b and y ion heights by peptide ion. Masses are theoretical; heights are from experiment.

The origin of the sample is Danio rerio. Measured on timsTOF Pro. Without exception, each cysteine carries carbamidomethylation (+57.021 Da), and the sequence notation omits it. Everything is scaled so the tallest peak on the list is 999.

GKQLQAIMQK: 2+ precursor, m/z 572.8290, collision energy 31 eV
186.124 64 b2
275.171 517 y2
314.182 999 b3
406.212 559 y3
427.266 262 b4
519.296 361 y4
555.325 489 b5
590.333 680 y5
626.362 397 b6
718.392 305 y6
739.446 475 b7
831.476 170 y7
870.487 205 b8
959.534 163 y8
998.545 135 b9

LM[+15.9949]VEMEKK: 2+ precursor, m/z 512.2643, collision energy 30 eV
261.127 254 b2
275.208 620 y2
360.195 173 b3
404.250 245 y3
489.238 203 b4
535.291 578 y4
664.333 999 y5
749.321 70 b6
763.402 793 y6
910.437 224 y7

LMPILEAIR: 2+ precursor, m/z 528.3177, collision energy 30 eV
245.132 51 b2
288.203 62 y2
342.185 84 b3
359.240 501 y3
455.269 47 b4
488.283 555 y4
601.367 999 y5
714.451 235 y6
811.504 115 y7
942.544 67 y8

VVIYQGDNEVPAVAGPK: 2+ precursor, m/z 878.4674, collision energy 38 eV
199.144 270 b2
244.166 392 y2
301.187 292 y3
312.228 221 b3
372.224 409 y4
471.293 121 y5
475.292 121 b4
542.330 177 y6
603.350 425 b5
639.382 999 y7
660.372 116 b6
738.451 204 y8
775.398 375 b7
867.493 226 y9
889.441 72 b8
981.536 248 y10
1018.484 127 b9
1096.563 132 y11
1117.552 326 b10
1153.585 226 y12
1281.643 55 y13

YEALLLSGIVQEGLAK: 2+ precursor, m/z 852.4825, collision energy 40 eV
218.150 30 y2
293.113 486 b2
331.234 55 y3
364.150 803 b3
388.255 130 y4
477.234 366 b4
517.298 107 y5
590.318 507 b5
645.357 121 y6
703.403 125 b6
744.425 247 y7
790.435 55 b7
847.456 63 b8
857.509 111 y8
914.531 624 y9
960.540 34 b9
1001.563 999 y10
1059.609 15 b10
1114.647 709 y11
1187.667 4 b11
1227.731 225 y12
1316.710 7 b12
1340.815 20 y13
1373.731 4 b13
1411.852 28 y14
1486.815 3 b14
1540.895 12 y15
1557.852 9 b15

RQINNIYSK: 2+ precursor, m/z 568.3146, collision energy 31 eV
234.145 386 y2
285.167 92 b2
397.208 311 y3
398.251 160 b3
510.292 235 y4
512.294 264 b4
624.335 50 y5
626.337 999 b5
738.378 231 y6
739.421 378 b6
902.484 353 b7
979.521 130 y8
989.516 151 b8

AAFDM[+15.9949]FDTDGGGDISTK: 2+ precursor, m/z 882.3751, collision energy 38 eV
248.160 392 y2
290.150 473 b3
335.193 678 y3
405.177 606 b4
448.277 312 y4
552.212 526 b5
563.304 232 y5
620.325 285 y6
677.346 187 y7
699.281 705 b6
734.368 500 y8
814.308 303 b7
849.395 348 y9
915.355 508 b8
950.443 999 y10
1065.469 401 y11
1144.425 232 b11
1212.538 214 y12
1359.573 187 y13